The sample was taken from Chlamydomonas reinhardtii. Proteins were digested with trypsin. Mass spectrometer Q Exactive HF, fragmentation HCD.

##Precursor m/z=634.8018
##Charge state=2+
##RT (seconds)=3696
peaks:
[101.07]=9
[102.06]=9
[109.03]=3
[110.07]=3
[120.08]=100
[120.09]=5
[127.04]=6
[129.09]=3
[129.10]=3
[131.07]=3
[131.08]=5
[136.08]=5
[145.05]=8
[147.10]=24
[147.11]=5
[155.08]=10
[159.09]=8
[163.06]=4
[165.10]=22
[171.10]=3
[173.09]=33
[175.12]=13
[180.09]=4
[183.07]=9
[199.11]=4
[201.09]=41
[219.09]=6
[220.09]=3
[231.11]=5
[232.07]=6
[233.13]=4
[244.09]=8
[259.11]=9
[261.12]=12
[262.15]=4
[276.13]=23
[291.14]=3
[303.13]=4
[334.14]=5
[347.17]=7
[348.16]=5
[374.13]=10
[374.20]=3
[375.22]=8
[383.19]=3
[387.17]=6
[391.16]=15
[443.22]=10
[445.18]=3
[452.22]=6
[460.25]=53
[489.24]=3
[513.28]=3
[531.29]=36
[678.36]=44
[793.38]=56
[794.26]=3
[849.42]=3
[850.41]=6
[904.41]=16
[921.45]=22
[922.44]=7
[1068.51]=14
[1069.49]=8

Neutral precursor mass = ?
1267.589 Da, i.e. (m/z − 1.00728) × 2.

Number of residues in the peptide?
11 amino acid residues.

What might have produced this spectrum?
AEFQDFAPTSR (prob. 0.99)

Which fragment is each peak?
* 101.07 = imm. Q
* 102.06 = imm. E
* 120.08 = imm. F
* 173.09 = a2
* 175.12 = y1
* 199.11 = internal PT
* 201.09 = b2
* 244.09 = internal QD
* 276.13 = internal FQ
* 334.14 = internal DFA
* 348.16 = b3
* 391.16 = internal FQD
* 443.22 = y4-NH3
* 452.22 = y8-H2O++
* 460.25 = y4
* 513.28 = y5-H2O
* 531.29 = y5
* 678.36 = y6
* 793.38 = y7
* 904.41 = y8-NH3
* 921.45 = y8
* 1068.51 = y9

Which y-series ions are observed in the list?
y1, y4, y5, y6, y7, y8 and y9.

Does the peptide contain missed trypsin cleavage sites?
Missed sites: 0.